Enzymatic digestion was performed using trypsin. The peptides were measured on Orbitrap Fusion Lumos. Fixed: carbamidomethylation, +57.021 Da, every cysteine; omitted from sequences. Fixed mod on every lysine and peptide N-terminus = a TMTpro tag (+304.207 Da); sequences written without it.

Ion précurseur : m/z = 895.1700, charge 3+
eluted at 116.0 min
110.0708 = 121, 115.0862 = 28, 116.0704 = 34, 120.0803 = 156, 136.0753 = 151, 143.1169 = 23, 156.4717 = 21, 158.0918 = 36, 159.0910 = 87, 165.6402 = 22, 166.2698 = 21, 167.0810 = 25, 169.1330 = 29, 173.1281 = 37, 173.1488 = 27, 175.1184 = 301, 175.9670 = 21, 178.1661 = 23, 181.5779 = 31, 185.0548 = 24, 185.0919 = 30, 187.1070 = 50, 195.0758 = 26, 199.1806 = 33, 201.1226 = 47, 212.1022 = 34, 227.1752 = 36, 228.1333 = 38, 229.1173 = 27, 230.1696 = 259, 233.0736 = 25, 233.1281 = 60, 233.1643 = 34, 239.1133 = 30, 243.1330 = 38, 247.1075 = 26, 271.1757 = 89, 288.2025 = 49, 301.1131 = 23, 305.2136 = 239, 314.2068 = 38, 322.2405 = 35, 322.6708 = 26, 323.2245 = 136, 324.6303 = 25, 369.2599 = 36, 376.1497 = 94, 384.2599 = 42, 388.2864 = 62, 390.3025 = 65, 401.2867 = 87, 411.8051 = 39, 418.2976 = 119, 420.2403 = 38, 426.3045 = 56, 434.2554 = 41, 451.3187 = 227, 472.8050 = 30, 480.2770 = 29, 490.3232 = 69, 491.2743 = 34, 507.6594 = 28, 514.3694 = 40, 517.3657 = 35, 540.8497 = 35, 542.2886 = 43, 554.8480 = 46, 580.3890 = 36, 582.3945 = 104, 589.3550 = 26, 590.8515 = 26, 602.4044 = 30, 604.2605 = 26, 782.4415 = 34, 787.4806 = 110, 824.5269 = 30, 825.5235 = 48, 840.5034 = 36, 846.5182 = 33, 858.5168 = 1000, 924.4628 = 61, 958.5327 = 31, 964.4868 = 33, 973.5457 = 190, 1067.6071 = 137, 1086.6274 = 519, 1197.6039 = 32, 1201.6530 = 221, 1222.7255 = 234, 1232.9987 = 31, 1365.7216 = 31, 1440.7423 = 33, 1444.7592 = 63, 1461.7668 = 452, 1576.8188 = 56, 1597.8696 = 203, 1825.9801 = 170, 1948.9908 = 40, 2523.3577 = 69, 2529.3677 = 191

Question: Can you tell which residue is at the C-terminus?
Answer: Arginine (R)

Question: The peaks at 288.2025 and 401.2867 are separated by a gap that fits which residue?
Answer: The observed gap, 113.0842, agrees with the residue mass of leucine or isoleucine (L/I), 113.0841.

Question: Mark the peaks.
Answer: 136.0753 -> immonium Y, 158.0918 -> y1-17, 159.0910 -> immonium W, 173.1281 -> int. SI-28, 175.1184 -> y1, 199.1806 -> int. IL-28, 201.1226 -> int. SI, 212.1022 -> int. NP, 227.1752 -> int. IL, 229.1173 -> int. DL, 243.1330 -> int. LE, 271.1757 -> y2-17, 288.2025 -> y2, 305.2136 -> cleaved tag, 314.2068 -> int. SIL, 369.2599 -> b1^2, 376.1497 -> int. PYD, 384.2599 -> y3-17, 401.2867 -> y3, 490.3232 -> b3^2, 514.3694 -> y4, 554.8480 -> b4^2, 604.2605 -> int. PYDLD, 787.4806 -> y6, 840.5034 -> y7-18, 858.5168 -> y7, 973.5457 -> y8, 1086.6274 -> y9, 1201.6530 -> y10, 1222.7255 -> b5, 1461.7668 -> y12, 1597.8696 -> b8, 1825.9801 -> b10

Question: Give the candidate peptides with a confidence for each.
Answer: KLEENPYDLDAWSILIR (confidence 0.99)

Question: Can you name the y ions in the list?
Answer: y1, y2, y3, y4, y6, y7, y8, y9, y10 and y12.

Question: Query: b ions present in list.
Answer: b1, b3, b4, b5, b8 and b10.

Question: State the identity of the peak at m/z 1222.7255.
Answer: For m/z 1222.7255, the assignment is b5: the first 5 residues (KLEEN), charge 1+.